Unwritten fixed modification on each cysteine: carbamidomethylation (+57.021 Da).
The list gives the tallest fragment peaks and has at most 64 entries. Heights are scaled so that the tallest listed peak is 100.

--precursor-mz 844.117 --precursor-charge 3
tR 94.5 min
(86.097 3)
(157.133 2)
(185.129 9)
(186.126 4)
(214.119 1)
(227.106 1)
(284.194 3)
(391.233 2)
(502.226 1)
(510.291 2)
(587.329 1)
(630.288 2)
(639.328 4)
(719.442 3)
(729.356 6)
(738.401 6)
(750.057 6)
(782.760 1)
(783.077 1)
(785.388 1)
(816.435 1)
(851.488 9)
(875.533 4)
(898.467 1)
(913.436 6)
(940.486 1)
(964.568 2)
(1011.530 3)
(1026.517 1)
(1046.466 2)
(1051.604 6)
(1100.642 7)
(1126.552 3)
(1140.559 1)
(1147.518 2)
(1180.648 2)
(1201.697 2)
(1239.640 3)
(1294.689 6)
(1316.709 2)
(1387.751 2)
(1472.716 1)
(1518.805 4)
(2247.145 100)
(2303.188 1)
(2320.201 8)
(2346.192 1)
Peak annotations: 86.097: imm. L/I, 157.133: a2, 185.129: b2, 284.194: b3, 391.233: y3, 502.226: internal PEFQ, 510.291: b5, 630.288: internal PEFQQ, 719.442: y6, 729.356: internal PEFQQV, 875.533: y8, 1100.642: y10, 1126.552: b10-NH3, 1201.697: y11, 1316.709: y12, 1387.751: y13, 1518.805: y14, 2247.145: y20, 2346.192: y21
Sequence: ALVPEFQQVMADTPQGVLSKPFK [0.99]
PTMs: none
Chemical formula: C116H184N28O33S
Calculated monoisotopic mass: 2529.3301 Da
Backbone bonds with an ion: 11 of 22
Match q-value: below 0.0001
Likely also present: NVPARSDLSADINESLIVELYSK [z=3] - 214.119: b2, 738.401: y6, 851.488: y7, 940.486: b9, 964.568: y8, 1051.604: y9, 1180.648: y10, 1294.689: y11, 2320.201: y21

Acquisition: The sample analysed here came from Pseudomonas fluorescens. Sample conditions: material: cells; medium: BHI broth; time: 24 h growth; extract: whole-cell lysate, tryptic digest. The enzyme used for digestion was trypsin. The mass spectrometer used for acquisition was TripleTOF 6600.